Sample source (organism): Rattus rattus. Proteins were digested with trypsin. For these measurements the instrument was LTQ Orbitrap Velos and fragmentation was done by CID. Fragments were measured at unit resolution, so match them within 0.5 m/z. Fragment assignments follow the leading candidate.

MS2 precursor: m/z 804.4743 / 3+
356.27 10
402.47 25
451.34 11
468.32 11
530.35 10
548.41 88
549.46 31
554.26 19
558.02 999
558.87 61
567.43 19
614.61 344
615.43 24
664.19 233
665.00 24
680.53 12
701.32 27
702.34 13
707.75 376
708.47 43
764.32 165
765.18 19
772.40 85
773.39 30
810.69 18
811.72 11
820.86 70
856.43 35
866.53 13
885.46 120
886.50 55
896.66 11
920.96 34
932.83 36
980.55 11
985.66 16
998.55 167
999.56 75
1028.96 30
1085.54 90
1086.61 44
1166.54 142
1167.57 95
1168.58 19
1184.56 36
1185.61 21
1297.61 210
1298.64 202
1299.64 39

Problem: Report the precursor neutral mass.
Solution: 2410.401 Da, i.e. (m/z − 1.00728) × 3.

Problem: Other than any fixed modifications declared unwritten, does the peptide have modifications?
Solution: Yes. Modification(s): acetylation on the N-terminus and an iTRAQ 8-plex tag on K19.

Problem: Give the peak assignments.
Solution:
y1 +K[+304.2054]: 451.34
y2 +P: 548.41
y4^2 +RV: 402.47
y7^2 +PTI: 558.02
y8^2 +L: 614.61
y9^2 +V: 664.19
y10^2 +S: 707.75
y11^2 +L: 764.32
y12^2 +L: 820.86
y13^2 +A: 856.43
y14^2 +E: 920.96
y16^2 +SE: 1028.96
b6: 701.32
b7 +A: 772.40
b8 +L: 885.46
b9 +L: 998.55
b10 +S: 1085.54
b11 +V: 1184.56
b12 +L: 1297.61
b17^2: 932.83
b11-18: 1166.54
y2 isotope: 549.46
b6 isotope: 702.34
b7 isotope: 773.39
b8 isotope: 886.50
b9 isotope: 999.56
b10 isotope: 1086.61
b11-18 isotope: 1167.57
b11 isotope: 1185.61
b12 isotope: 1298.64

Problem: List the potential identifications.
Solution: [+42.0106]-AELSEEALLSVLPTIRVPK[+304.2054] [firm]

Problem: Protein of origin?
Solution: Ubiquitin carboxyl-terminal hydrolase (Usp5, A6ILL7, Rattus norvegicus), residues 2 to 20.

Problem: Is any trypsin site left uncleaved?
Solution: n = 1; after R16.

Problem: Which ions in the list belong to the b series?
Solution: b6, b7, b8, b9, b10, b11, b12 and b17.

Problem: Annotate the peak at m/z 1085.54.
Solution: You are looking at b10 at m/z 1085.54, which corresponds to the first 10 residues (AELSEEALLS), charge 1+.